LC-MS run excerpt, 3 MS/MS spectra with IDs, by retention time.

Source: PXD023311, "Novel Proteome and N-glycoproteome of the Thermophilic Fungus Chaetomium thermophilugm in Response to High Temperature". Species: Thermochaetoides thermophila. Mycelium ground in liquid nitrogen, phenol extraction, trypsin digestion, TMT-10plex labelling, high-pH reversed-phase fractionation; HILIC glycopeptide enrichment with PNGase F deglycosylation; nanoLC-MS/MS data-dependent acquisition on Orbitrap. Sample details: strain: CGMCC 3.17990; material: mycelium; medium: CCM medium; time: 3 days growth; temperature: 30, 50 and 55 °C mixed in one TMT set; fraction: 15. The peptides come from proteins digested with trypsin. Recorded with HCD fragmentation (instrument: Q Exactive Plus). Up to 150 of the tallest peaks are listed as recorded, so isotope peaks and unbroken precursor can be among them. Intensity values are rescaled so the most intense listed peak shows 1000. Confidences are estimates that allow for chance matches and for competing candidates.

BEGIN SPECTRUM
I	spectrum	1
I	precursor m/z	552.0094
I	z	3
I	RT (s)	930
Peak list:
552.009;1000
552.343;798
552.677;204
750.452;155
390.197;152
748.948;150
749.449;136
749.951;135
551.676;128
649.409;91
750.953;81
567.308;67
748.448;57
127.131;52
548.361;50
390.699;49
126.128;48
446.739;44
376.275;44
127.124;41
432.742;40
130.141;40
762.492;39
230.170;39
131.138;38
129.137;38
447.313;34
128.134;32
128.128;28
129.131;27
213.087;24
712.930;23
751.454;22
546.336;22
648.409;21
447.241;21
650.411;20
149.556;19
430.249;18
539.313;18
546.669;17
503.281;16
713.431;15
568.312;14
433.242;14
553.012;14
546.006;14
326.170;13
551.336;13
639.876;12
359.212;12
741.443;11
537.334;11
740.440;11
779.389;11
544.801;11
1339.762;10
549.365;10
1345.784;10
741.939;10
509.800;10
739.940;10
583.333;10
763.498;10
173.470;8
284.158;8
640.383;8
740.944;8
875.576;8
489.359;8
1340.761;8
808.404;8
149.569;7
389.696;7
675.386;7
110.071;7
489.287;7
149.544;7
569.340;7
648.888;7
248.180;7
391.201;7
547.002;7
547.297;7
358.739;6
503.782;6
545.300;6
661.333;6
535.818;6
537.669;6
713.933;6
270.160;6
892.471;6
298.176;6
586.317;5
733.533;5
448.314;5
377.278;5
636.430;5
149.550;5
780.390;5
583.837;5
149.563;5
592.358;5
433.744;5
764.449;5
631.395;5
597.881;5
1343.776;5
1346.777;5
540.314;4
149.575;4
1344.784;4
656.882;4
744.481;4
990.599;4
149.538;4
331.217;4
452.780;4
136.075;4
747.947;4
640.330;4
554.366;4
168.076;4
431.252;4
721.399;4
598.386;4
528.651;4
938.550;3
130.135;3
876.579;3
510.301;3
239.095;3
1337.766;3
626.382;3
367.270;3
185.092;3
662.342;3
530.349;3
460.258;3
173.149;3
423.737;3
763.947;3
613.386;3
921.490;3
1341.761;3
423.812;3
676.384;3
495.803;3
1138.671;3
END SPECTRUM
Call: [+229.1629]-ETSNFIK[+229.1629]K[+229.1629]
Conf.: 90%
Chemical formula: C67[13C]12H131N14[15N]3O20; Matched intensity: 55%; Organism: Chaetomium thermophilum
Annotation:
m/z 552.01: precursor^3+
m/z 552.34: precursor^3+ 13C
m/z 552.68: precursor^3+ 13C2
m/z 127.13: tag reporter
m/z 126.13: tag reporter
m/z 376.28: y1
m/z 127.12: tag reporter
m/z 130.14: tag reporter
m/z 230.17: tag ion
m/z 131.14: tag reporter
m/z 129.14: tag reporter
m/z 128.13: tag reporter
m/z 128.13: tag reporter
m/z 129.13: tag reporter
m/z 546.34: precursor-NH3^3+
m/z 648.41: y7^2+
m/z 546.67: precursor-NH3^3+ 13C
m/z 553.01: precursor^3+ 13C3
m/z 546.01: precursor-H2O^3+
m/z 639.88: b7^2+
m/z 359.21: b1
m/z 640.38: b7^2+ 13C
m/z 808.40: b5
m/z 547.00: precursor-NH3^3+ 13C2
m/z 547.30: b3
m/z 661.33: b4
m/z 733.53: y2
m/z 377.28: y1 13C
m/z 597.88: y6^2+
m/z 331.22: a1
m/z 554.37: y5^2+
m/z 598.39: y6^2+ 13C
m/z 130.14: tag reporter
m/z 367.27: y2^2+
m/z 460.26: b2
m/z 921.49: b6
m/z 423.81: y3^2+
Probable co-eluting peptide: [+229.1629]-EAHPDILTTAK[+229.1629] (3+), giving b2 430.25, y2 447.31, y3 548.36, b3 567.31, y4 649.41, y5 762.49, b5 779.39, y6 875.58, b6 892.47, y7 990.60

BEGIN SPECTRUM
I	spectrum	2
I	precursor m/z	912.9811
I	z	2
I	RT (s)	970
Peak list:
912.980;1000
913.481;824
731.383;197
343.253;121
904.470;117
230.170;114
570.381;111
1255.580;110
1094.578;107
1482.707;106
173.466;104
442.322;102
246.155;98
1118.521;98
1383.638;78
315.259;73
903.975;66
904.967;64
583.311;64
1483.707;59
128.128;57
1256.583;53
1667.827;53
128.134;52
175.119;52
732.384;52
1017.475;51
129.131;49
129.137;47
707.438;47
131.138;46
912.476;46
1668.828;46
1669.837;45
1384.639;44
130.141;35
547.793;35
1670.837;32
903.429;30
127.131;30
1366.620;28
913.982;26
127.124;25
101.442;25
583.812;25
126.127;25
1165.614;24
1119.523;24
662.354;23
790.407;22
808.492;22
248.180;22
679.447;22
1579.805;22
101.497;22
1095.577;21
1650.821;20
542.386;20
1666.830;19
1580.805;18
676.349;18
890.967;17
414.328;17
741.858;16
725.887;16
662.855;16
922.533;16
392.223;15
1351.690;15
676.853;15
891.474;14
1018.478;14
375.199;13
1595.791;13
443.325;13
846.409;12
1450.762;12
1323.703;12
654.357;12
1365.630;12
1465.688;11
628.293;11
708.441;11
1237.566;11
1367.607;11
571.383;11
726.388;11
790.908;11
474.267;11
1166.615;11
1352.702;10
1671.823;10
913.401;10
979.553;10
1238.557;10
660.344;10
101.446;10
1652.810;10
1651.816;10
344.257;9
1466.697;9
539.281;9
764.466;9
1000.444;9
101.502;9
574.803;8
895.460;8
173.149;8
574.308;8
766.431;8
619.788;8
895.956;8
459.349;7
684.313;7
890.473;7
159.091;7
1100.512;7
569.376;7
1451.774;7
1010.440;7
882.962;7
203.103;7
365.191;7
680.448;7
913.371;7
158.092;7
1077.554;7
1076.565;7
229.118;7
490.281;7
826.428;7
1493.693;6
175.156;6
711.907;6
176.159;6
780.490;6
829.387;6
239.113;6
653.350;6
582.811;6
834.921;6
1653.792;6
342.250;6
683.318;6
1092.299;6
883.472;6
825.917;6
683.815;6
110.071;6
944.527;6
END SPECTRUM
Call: [+229.1629]-IVQHTNGDAWVEAR
Conf.: 99%
Chemical formula: C77[13C]4H126N23[15N]O24; Matched intensity: 86%; Organism: Chaetomium thermophilum
Annotation:
m/z 912.98: precursor^2+
m/z 913.48: precursor^2+ 13C
m/z 731.38: y6
m/z 343.25: b1
m/z 904.47: precursor-NH3^2+
m/z 230.17: tag ion
m/z 570.38: b3
m/z 1255.58: y11
m/z 1094.58: b8
m/z 1482.71: y13
m/z 442.32: b2
m/z 246.16: y2
m/z 1118.52: y10
m/z 1383.64: y12
m/z 315.26: a1
m/z 903.98: precursor-H2O^2+
m/z 904.97: precursor-NH3^2+ 13C
m/z 583.31: b9^2+
m/z 1483.71: y13 13C
m/z 128.13: tag reporter
m/z 1256.58: y11 13C
m/z 128.13: tag reporter
m/z 175.12: y1
m/z 732.38: y6 13C
m/z 1017.48: y9
m/z 129.13: tag reporter
m/z 129.14: tag reporter
m/z 707.44: b4
m/z 131.14: tag reporter
m/z 1384.64: y12 13C
m/z 130.14: tag reporter
m/z 547.79: b8^2+
m/z 903.43: y8
m/z 127.13: tag reporter
m/z 1366.62: y12-NH3
m/z 913.98: precursor^2+ 13C2
m/z 127.12: tag reporter
m/z 583.81: b9^2+ 13C
m/z 126.13: tag reporter
m/z 1165.61: b9
m/z 1119.52: y10 13C
m/z 790.41: b12^2+
m/z 808.49: b5
m/z 679.45: a4
m/z 1579.81: b12
m/z 1095.58: b8 13C
m/z 542.39: a3
m/z 1580.81: b12 13C
m/z 676.35: b10^2+
m/z 414.33: a2
m/z 741.86: y13^2+
m/z 725.89: b11^2+
m/z 922.53: b6
m/z 1351.69: b10
m/z 676.85: b10^2+ 13C
m/z 1018.48: y9 13C
m/z 375.20: y3
m/z 443.33: b2 13C
m/z 846.41: y7
m/z 1450.76: b11
m/z 1323.70: a10
m/z 1365.63: y12-H2O
m/z 1465.69: y13-NH3
m/z 628.29: y11^2+
m/z 708.44: b4 13C
m/z 1237.57: y11-H2O
m/z 571.38: b3 13C
m/z 726.39: b11^2+ 13C
m/z 790.91: b12^2+ 13C
m/z 474.27: y4
m/z 1166.62: b9 13C
m/z 1352.70: b10 13C
m/z 979.55: b7
m/z 660.34: y5
m/z 344.26: b1 13C
m/z 1466.70: y13-NH3 13C
m/z 539.28: b8-NH3^2+
m/z 1000.44: y9-NH3
m/z 574.80: b9-NH3^2+
m/z 574.31: b9-H2O^2+
m/z 684.31: y12-H2O^2+ 13C2
m/z 159.09: imm W
m/z 1100.51: y10-H2O
m/z 1451.77: b11 13C
m/z 365.19: internal VQH
m/z 680.45: a4 13C
m/z 158.09: y1-NH3
m/z 1077.55: b8-NH3
m/z 1076.57: b8-H2O
m/z 229.12: internal VE
m/z 490.28: b7^2+
m/z 780.49: a5
m/z 829.39: y7-NH3
m/z 239.11: internal HT
m/z 683.32: y12-H2O^2+
m/z 825.92: b13^2+
m/z 683.82: y12-H2O^2+ 13C
m/z 110.07: imm H

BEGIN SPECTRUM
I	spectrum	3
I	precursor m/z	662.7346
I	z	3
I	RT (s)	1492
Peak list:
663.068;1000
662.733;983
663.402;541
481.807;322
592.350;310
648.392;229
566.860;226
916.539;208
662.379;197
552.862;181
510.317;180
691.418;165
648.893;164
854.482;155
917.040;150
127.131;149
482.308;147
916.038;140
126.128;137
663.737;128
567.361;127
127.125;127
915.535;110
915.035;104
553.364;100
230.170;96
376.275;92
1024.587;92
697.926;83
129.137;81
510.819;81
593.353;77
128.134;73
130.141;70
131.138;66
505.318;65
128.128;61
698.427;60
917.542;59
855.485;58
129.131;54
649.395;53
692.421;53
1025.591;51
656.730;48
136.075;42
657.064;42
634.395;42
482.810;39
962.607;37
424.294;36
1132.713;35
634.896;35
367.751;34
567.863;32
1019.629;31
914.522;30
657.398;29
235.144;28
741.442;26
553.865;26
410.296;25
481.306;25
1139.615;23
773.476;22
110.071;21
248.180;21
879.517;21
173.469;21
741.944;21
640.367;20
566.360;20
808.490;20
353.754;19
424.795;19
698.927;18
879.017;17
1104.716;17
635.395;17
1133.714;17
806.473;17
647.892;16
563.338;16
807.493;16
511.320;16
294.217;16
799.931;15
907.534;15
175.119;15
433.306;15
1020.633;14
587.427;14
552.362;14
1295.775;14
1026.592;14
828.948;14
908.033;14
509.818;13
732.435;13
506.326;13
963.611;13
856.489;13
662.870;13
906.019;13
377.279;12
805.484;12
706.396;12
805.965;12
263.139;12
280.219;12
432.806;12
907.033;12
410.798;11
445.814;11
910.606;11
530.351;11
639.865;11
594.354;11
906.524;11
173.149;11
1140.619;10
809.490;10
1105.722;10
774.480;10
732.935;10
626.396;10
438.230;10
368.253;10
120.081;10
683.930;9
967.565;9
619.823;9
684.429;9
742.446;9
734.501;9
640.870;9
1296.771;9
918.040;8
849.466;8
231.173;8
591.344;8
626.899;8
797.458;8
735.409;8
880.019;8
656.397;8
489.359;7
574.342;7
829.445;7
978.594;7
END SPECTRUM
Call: [+229.1629]-K[+229.1629]FLDGIYVSEK[+229.1629]
Conf.: 99%
Chemical formula: C85[13C]12H155N16[15N]3O24; Matched intensity: 77%; Organism: Chaetomium thermophilum
Annotation:
m/z 663.07: precursor^3+ 13C
m/z 662.73: precursor^3+
m/z 663.40: precursor^3+ 13C2
m/z 481.81: b4^2+
m/z 592.35: y3
m/z 648.39: b7^2+
m/z 566.86: b6^2+
m/z 510.32: b5^2+
m/z 691.42: y4
m/z 648.89: b7^2+ 13C
m/z 854.48: y5
m/z 127.13: tag reporter
m/z 482.31: b4^2+ 13C
m/z 126.13: tag reporter
m/z 663.74: precursor^3+ 13C3
m/z 567.36: b6^2+ 13C
m/z 127.13: tag reporter
m/z 230.17: tag ion
m/z 376.28: y1
m/z 1024.59: y7
m/z 697.93: b8^2+
m/z 129.14: tag reporter
m/z 510.82: b5^2+ 13C
m/z 593.35: y3 13C
m/z 128.13: tag reporter
m/z 130.14: tag reporter
m/z 131.14: tag reporter
m/z 505.32: y2
m/z 128.13: tag reporter
m/z 698.43: b8^2+ 13C
m/z 855.49: y5 13C
m/z 129.13: tag reporter
m/z 649.40: b7^2+ 13C2
m/z 692.42: y4 13C
m/z 1025.59: y7 13C
m/z 656.73: precursor-H2O^3+
m/z 136.08: imm Y
m/z 657.06: precursor-H2O^3+ 13C
m/z 482.81: b4^2+ 13C2
m/z 962.61: b4
m/z 424.29: b3^2+
m/z 1132.71: b6
m/z 367.75: b2^2+
m/z 567.86: b6^2+ 13C2
m/z 1019.63: b5
m/z 657.40: precursor-H2O^3+ 13C2
m/z 235.14: internal YV-CO
m/z 741.44: b9^2+
m/z 1139.62: y8
m/z 741.94: b9^2+ 13C
m/z 424.80: b3^2+ 13C
m/z 698.93: b8^2+ 13C2
m/z 1104.72: a6
m/z 1133.71: b6 13C
m/z 806.47: b10^2+ 13C
m/z 511.32: b5^2+ 13C2
m/z 294.22: b1^2+
m/z 1020.63: b5 13C
m/z 587.43: b1
m/z 1295.78: b7
m/z 1026.59: y7 13C2
m/z 732.44: b9-H2O^2+
m/z 963.61: b4 13C
m/z 856.49: y5 13C2
m/z 377.28: y1 13C
m/z 805.97: b10^2+
m/z 263.14: internal YV
m/z 594.35: y3 13C2
m/z 1140.62: y8 13C
m/z 1105.72: a6 13C
m/z 732.94: b9-H2O^2+ 13C
m/z 368.25: b2^2+ 13C
m/z 120.08: imm F
m/z 967.57: y6
m/z 742.45: b9^2+ 13C2
m/z 734.50: b2
m/z 1296.77: b7 13C
m/z 231.17: tag ion 13C
m/z 574.34: y3-H2O